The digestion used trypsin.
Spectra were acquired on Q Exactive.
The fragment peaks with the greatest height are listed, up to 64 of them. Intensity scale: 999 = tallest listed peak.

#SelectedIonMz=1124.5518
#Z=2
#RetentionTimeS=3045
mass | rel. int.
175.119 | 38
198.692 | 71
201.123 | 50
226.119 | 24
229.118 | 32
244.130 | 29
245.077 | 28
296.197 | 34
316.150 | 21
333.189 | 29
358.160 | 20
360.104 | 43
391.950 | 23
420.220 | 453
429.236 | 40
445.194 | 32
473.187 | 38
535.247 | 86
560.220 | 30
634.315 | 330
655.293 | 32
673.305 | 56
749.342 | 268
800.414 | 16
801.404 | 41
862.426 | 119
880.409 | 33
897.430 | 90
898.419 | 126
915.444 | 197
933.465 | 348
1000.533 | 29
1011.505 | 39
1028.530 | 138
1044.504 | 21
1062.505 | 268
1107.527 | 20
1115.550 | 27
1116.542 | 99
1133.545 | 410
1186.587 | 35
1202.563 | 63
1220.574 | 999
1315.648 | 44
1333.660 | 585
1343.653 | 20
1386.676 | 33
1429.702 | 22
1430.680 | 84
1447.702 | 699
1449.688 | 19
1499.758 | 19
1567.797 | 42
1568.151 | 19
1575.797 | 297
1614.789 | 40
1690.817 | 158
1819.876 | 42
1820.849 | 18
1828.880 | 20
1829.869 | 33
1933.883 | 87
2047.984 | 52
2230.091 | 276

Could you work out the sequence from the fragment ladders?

Neutral precursor mass: 2247.089 Da, from m/z 1124.5518 at charge 2+.

y series, C-terminal end first, starting from the mass of water plus a proton (19.018):
y1 175.119: +156.101 = R
y3 333.189: +158.070 = a gap that may be A + S, or G + T (this step gives no order)
y4 420.220: +87.031 = S
y5 535.247: +115.027 = D
y6 634.315: +99.068 = V
y7 749.342: +115.027 = D
y8 862.426: +113.084 = L/I
y9 933.465: +71.039 = A
y10 1062.505: +129.040 = E
y11 1133.545: +71.040 = A
y12 1220.574: +87.029 = S
y13 1333.660: +113.086 = L/I
y14 1447.702: +114.042 = N
y15 1575.797: +128.095 = K
y16 1690.817: +115.020 = D
y17 1819.876: +129.059 = E
y19 2047.984: +228.108 = a gap that may be D + L/I, or E + V, or M + P (this step gives no order)
Intact peptide (MH+) less the final y ion: 200.11 = a gap that may be L/I + S, or T + V (this step gives no order)

b series, read from the N-terminus, beginning at a proton (1.007):
b2 201.123: +200.116 = a gap that may be L/I + S, or T + V (this step gives no order)
b4 429.236: +228.113 = a gap that may be D + L/I, or E + V, or M + P (this step gives no order)
b6 673.305: +244.069 = a gap that may be D + E, or M(+15.99) + P (this step gives no order)
b7 801.404: +128.099 = K
b8 915.444: +114.040 = N
b9 1028.530: +113.086 = L/I
b10 1115.550: +87.020 = S
b11 1186.587: +71.037 = A
b12 1315.648: +129.061 = E
b13 1386.676: +71.028 = A
b14 1499.758: +113.082 = L/I
b15 1614.789: +115.031 = D
b17 1828.880: +214.091 = a gap that may be D + V (this step gives no order)

These singly charged ions give only part of the sequence: {200.116}{228.113}EDKNLSAEALDVDS{158.070}R. L is written for L/I.

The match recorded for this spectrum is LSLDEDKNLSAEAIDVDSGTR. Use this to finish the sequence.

200.116 Da is LS, whose residues add up to 200.116.
228.113 Da is LD, whose residues add up to 228.111.
158.070 Da is GT, whose residues add up to 158.069.
Whole peptide: calculated 2247.087 Da, measured 2247.089.

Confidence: 99%
Peak labels: 175.119 y1 | 333.189 y3 | 420.220 y4 | 535.247 y5 | 634.315 y6 | 749.342 y7 | 862.426 y8 | 933.465 y9 | 1062.505 y10 | 1133.545 y11 | 1220.574 y12 | 1333.660 y13 | 1447.702 y14 | 1575.797 y15 | 1690.817 y16 | 1819.876 y17 | 2047.984 y19 | 201.123 b2 | 429.236 b4 | 673.305 b6 | 801.404 b7 | 915.444 b8 | 1028.530 b9 | 1115.550 b10 | 1186.587 b11 | 1315.648 b12 | 1386.676 b13 | 1499.758 b14 | 1614.789 b15 | 1828.880 b17 | 1044.504 y10-H2O | 1202.563 y12-H2O | 1429.702 y14-H2O | 1430.680 y14-NH3 | 296.197 b3-H2O | 655.293 b6-H2O | 897.430 b8-H2O | 898.419 b8-NH3 | 1011.505 b9-NH3 | 1000.533 a9 | 229.118 int(LD) | 244.130 int(DK) | 245.077 int(DE) | 316.150 int(SLD) | 358.160 int(LDE) | 360.104 int(DED) | 445.194 int(SLDE) | 473.187 int(LDED) | 1829.869 b17 M+1